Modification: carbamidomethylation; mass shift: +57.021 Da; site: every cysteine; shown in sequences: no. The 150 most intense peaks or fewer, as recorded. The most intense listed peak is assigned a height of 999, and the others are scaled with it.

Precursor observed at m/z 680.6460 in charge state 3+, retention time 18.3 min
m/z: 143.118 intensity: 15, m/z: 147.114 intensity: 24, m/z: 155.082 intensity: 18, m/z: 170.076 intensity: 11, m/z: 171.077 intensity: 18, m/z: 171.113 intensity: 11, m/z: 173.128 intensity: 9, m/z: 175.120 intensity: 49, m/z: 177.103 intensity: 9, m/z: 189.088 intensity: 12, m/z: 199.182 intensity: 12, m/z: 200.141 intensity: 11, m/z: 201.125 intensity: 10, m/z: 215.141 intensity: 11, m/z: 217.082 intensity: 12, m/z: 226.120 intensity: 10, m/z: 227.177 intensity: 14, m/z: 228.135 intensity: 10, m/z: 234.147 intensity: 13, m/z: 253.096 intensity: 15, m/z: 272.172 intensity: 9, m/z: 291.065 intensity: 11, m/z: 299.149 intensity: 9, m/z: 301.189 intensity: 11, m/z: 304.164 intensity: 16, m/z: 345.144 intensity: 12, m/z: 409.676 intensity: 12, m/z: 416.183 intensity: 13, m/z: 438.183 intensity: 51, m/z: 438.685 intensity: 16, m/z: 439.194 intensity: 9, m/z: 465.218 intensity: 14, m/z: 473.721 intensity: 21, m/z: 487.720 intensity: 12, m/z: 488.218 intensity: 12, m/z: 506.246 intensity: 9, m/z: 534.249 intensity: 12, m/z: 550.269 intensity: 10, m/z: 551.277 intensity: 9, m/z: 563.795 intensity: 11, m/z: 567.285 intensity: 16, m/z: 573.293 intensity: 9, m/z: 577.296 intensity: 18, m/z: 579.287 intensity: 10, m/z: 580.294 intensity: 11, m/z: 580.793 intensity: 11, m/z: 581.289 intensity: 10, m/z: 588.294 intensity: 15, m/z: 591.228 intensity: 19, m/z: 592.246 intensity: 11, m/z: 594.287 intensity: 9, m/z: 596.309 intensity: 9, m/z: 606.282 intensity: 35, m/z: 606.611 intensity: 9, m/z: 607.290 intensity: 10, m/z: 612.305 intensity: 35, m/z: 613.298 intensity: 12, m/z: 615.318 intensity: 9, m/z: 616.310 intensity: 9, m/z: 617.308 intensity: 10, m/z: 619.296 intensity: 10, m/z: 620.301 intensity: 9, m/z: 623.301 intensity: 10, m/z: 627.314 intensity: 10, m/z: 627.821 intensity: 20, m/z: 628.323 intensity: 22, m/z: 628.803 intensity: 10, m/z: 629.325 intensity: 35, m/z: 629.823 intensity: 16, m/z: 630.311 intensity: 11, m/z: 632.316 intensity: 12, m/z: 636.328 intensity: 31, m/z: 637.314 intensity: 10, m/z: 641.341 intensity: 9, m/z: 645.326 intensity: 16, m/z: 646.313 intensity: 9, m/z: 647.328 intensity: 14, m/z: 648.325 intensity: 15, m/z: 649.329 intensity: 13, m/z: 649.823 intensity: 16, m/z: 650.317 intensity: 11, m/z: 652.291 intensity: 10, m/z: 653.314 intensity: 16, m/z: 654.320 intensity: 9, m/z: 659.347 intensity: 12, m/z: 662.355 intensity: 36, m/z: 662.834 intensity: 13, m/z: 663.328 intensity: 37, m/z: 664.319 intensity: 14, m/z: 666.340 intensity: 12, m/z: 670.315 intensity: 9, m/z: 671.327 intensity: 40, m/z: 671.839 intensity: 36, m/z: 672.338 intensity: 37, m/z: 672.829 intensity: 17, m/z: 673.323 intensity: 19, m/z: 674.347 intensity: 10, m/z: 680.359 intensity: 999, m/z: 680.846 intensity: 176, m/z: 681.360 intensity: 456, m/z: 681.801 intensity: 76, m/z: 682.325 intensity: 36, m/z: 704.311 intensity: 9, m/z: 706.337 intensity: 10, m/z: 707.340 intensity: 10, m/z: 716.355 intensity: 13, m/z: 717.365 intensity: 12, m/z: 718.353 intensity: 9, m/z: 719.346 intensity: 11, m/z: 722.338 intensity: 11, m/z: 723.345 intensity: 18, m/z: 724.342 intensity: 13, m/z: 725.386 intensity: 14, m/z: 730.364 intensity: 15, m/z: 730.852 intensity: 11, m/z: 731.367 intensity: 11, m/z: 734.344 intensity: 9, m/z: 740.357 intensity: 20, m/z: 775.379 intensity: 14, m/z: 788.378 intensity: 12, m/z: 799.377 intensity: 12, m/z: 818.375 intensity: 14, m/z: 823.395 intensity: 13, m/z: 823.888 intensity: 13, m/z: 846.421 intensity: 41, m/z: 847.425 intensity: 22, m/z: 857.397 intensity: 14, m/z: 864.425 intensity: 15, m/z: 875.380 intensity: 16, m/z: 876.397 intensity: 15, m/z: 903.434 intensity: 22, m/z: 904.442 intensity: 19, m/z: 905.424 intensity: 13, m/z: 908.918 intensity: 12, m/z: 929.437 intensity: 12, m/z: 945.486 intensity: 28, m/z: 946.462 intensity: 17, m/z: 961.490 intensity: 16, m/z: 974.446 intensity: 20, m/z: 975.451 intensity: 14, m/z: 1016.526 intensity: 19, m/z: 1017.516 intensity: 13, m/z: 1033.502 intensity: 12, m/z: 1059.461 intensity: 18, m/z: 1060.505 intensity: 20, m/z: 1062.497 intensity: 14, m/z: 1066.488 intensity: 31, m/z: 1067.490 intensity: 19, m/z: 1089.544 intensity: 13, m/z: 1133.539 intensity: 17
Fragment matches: no assignments
Call: no confident match
Observed mass: 2038.916 Da

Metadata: The origin of the sample is Homo sapiens. Sample details: material: kidney biopsy, formalin-fixed paraffin-embedded; clinical group: focal segmental glomerulosclerosis (children). The protease here was trypsin. Instrument: Q Exactive HF (fragmentation by HCD).